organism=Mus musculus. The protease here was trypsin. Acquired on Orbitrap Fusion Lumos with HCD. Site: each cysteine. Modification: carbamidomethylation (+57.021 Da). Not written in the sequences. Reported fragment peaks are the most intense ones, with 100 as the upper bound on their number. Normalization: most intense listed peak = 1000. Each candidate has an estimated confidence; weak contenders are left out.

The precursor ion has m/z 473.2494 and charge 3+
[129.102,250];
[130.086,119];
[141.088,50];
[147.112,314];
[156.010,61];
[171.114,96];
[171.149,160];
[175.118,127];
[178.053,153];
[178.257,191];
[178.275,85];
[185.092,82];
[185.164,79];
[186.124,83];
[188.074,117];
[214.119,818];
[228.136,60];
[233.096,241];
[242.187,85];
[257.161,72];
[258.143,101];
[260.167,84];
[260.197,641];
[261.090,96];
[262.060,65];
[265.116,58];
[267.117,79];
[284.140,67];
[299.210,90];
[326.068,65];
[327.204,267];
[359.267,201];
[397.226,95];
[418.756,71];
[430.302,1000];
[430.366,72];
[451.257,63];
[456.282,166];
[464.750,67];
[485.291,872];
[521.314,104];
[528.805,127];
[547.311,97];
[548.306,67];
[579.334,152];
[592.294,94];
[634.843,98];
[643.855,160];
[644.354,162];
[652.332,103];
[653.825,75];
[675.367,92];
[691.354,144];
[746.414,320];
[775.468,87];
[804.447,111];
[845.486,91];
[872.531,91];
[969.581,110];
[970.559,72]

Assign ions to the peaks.
147.11 is y1, 548.31 is y6, 775.47 is y8, 872.53 is y9, 969.58 is y10, 485.29 is y10 2+, 528.81 is y11 2+, 579.33 is y12 2+, 643.86 is y13 2+, 261.09 is b2, 129.10 is y1-H2O, 130.09 is y1-NH3, 186.12 is y2-H2O, 634.84 is y13-H2O 2+, 233.10 is a2, 644.35 is y13 2+ isotope

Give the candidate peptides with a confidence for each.
1) METSPPVKGSLSGK (99%)

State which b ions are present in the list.
b2.

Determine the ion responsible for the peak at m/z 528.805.
Peak at m/z 528.805, assigned y11 2+: the last 11 residues (SPPVKGSLSGK), charge 2+.

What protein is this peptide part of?
Versican core protein (Vcan, Q62059), residues 26 to 39.